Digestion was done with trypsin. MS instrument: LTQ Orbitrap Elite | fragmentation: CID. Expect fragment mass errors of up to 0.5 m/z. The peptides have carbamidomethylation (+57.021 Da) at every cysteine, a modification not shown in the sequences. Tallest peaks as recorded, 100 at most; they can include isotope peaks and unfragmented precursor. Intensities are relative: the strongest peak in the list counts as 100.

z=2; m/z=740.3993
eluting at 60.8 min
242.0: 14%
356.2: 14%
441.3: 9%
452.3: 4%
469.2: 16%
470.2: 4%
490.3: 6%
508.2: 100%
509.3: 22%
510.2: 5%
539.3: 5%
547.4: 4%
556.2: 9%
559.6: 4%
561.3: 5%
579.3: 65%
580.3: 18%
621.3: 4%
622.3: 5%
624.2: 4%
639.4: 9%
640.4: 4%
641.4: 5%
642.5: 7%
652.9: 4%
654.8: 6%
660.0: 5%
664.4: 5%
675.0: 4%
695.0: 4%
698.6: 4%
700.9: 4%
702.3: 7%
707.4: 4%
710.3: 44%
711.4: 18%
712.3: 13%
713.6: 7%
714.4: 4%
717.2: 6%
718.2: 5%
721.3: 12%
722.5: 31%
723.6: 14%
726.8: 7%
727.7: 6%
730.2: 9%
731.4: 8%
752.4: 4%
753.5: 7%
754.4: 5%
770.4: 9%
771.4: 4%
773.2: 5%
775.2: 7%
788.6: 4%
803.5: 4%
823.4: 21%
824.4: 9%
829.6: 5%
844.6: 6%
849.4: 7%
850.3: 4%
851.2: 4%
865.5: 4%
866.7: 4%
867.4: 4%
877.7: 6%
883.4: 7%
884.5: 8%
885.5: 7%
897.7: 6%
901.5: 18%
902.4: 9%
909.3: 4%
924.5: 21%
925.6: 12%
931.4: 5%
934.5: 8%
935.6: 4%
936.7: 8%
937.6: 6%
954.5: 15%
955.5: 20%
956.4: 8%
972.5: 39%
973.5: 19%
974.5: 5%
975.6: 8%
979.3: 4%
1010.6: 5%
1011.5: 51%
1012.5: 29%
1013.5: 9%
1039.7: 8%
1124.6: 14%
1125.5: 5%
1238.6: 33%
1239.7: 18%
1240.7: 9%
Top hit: QINQLLNWHWK
Reliability: 0.80
Other candidates: QINLQLNWHWK, 0.05
These differ by one swap of neighbours.
Explained peaks, assuming the first: 242.0 b2+ | 356.2 b3+ | 452.3 y3-H2O+ | 470.2 y3+ | 579.3 b5-H2O+ | 639.4 y4-NH3+ | 640.4 y4-NH3+ isotope | 710.3 b6+ | 711.4 b6+ isotope | 770.4 y5+ | 771.4 y5+ isotope | 824.4 b7+ | 865.5 y6-H2O+ | 883.4 y6+ | 1010.6 b8+ | 1124.6 y8+ | 1125.5 y8+ isotope | 1238.6 y9+ | 1239.7 y9+ isotope